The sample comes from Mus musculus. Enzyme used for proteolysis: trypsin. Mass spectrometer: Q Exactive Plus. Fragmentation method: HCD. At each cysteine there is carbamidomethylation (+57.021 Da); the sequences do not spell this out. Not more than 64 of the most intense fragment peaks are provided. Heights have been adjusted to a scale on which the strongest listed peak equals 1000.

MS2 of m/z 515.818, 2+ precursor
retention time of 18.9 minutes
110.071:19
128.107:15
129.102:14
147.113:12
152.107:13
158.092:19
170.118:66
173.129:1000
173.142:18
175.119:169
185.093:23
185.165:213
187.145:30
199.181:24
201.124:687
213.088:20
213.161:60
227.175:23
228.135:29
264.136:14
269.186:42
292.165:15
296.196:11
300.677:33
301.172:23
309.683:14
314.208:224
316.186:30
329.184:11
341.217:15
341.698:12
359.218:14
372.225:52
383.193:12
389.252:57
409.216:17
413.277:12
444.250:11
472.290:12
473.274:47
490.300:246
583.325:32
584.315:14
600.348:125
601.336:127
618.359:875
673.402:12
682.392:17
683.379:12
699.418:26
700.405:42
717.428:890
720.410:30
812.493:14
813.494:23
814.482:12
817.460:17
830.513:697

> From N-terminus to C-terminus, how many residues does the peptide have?
8 residues in total.

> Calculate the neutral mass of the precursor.
Applying (m/z − 1.00728) × 2 yields 1029.621 Da.

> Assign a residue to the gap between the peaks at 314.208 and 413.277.
The match is valine (V): gap 99.069, residue mass 99.068.

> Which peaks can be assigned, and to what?
175.119 (y1); 389.252 (y2); 490.300 (y3); 618.359 (y4); 309.683 (y4 2+); 717.428 (y5); 359.218 (y5 2+); 830.513 (y6); 201.124 (b2); 314.208 (b3); 413.277 (b4); 158.092 (y1-NH3); 372.225 (y2-NH3); 472.290 (y3-H2O); 473.274 (y3-NH3); 600.348 (y4-H2O); 601.336 (y4-NH3); 300.677 (y4-H2O 2+); 301.172 (y4-NH3 2+); 699.418 (y5-H2O); 700.405 (y5-NH3); 296.196 (b3-H2O); 173.129 (a2); 185.165 (internal LV-CO); 199.181 (internal LL-CO); 213.161 (internal LV); 227.175 (internal LL); 228.135 (internal VQ); 316.186 (internal TK[+86.0368]); 329.184 (internal VQT); 341.217 (internal LVQ); 444.250 (internal QTK[+86.0368])

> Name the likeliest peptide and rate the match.
SLLVQTK[+86.0368]R, 0.90

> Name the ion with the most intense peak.
The ion a2 gives the peak at m/z 173.129; it corresponds to the first 2 residues (SL), charge 1+, minus CO.